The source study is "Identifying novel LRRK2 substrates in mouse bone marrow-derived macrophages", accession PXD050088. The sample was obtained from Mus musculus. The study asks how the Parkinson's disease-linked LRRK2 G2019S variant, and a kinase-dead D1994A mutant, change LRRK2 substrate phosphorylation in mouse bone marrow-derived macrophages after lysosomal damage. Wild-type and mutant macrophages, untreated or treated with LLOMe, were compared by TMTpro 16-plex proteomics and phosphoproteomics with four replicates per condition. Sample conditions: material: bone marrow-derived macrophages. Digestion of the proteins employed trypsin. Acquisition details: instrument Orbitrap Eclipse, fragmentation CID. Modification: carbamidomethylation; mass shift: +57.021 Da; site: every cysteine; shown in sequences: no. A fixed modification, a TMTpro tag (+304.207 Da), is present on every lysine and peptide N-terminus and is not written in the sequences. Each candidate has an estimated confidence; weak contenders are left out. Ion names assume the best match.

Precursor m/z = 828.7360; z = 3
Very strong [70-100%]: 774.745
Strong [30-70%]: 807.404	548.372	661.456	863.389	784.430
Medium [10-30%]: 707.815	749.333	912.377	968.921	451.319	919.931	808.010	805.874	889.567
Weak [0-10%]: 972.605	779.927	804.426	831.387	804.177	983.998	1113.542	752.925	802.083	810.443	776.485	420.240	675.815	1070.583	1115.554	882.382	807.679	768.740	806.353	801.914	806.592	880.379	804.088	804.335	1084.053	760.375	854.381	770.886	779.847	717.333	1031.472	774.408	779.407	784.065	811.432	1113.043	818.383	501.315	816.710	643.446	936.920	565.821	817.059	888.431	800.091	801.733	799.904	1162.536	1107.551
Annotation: b1 (420.24), y1 (451.32), y2 (548.37), y3-H2O (643.45), y3 (661.46), b9++ (707.82), y10-H3PO4++ (752.93), y4 (776.49), y10++ (801.91), b11-H3PO4++ (805.87), precursor-CH4SO+++ (807.40), y11-H3PO4++ (810.44), b5-CH4SO (818.38), b12-H3PO4++ (863.39), b5 (882.38), y5 (889.57), b12++ (912.38), b13-H3PO4++ (919.93), b13++ (968.92), y6-H3PO4 (972.61), y14-H3PO4++ (984.00), y6 (1070.58)
Top hit: DAEM[+15.9949]DRNFDT[+79.9663]LDLPK, 99%
Modified residues: oxidation on M4 and phosphorylation on T10
Elemental formula: C91[13C]14H169N22[15N]4O38PS
Precursor error: -1.6 ppm
Matched intensity: 48%
Cleavages seen: 8 of 14
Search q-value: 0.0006
Organism: Mus musculus
Measured neutral mass: 2483.186 Da
Order not fixed by the main ion series: A2-D5, R6-D9